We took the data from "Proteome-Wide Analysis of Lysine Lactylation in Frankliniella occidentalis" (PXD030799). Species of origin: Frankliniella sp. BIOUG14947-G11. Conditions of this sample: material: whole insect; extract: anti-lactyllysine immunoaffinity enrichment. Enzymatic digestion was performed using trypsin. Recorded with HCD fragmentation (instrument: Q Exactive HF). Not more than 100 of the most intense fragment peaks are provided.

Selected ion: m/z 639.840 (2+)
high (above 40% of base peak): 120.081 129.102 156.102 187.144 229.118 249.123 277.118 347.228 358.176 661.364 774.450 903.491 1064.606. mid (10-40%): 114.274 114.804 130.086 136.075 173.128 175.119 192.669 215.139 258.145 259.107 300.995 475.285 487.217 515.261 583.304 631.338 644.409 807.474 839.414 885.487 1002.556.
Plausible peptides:
1) EFVELWQK(lac)K	90%
Modified residues: lactylation on K8
Intensity explained: 60%
Backbone bonds with an ion: 6 of 8
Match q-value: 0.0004
Order not fixed by the main ion series: E1-F2, K8-K9
Explained peaks: 120.08 (Imm-F) | 129.10 (y1-H2O) | 130.09 (y1-NH3) | 229.12 (internal-VE) | 249.12 (a2) | 259.11 (b2-H2O) | 277.12 (b2) | 347.23 (y2) | 358.18 (b3-H2O) | 475.29 (y3) | 487.22 (b4-H2O) | 515.26 (internal-WQK(lac)) | 661.36 (y4) | 774.45 (y5) | 885.49 (y6-H2O) | 903.49 (y6) | 1002.56 (y7)